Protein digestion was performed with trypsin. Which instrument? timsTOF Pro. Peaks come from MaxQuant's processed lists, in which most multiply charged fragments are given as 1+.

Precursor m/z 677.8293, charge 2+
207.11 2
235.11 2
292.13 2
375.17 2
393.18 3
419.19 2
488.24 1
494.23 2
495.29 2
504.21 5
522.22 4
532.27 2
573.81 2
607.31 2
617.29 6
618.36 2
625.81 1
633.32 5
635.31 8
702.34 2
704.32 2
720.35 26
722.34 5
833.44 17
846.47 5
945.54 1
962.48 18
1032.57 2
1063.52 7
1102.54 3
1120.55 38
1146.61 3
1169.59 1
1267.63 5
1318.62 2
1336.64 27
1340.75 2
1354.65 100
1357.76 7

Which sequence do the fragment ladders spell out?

Precursor m/z 677.8293, charge 2+, neutral mass 1353.644 Da.

y series, reading in from the C-terminus, initial value water plus a proton (19.018):
y? 419.19: +400.17 = unidentified residues
y? 633.32: +214.13 = a gap that could be L/I + T
y? 720.35: +87.03 = S
y? 833.44: +113.09 = L/I
y? 962.48: +129.04 = E
y? 1063.52: +101.04 = T
y? 1120.55: +57.03 = G
y? 1267.63: +147.08 = F
Last y ion to MH+: 87.02 = S

Beginning at a proton (1.007), read the b ions from the N-terminus:
b2 235.11: +234.10 = a gap that could be A + Y, or F + S, or H + P
b3 292.13: +57.02 = G
b4 393.18: +101.05 = T
b5 522.22: +129.04 = E
b6 635.31: +113.09 = L/I
b7 722.34: +87.03 = S

Sequence with mass gaps: SFGTELS[214.13 Da][400.17 Da]. L stands for leucine or isoleucine, which have the same mass.

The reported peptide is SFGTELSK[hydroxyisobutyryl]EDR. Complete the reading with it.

K[hydroxyisobutyryl] weighs 214.132, for the gap of 214.13.
EDR weighs 400.171, for the gap of 400.17.
Whole peptide: calculated 1353.641 Da, measured 1353.644.

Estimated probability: 0.90
Interpreted peaks: 1354.65 precursor, 1120.55 y9, 720.35 y5, 962.48 y7, 833.44 y6, 635.31 b6, 1063.52 y8, 617.29 b6-18, 504.21 b5-18, 633.32 y4, 1267.63 y10, 722.34 b7, 522.22 b5, 393.18 b4, 1102.54 y9-18, 419.19 y3, 292.13 b3, 704.32 b7-18, 235.11 b2, 207.11 a2, 532.27 y8^2+, 375.17 b4-18, 494.23 a5, 702.34 y5-18, 625.81 y10-17^2+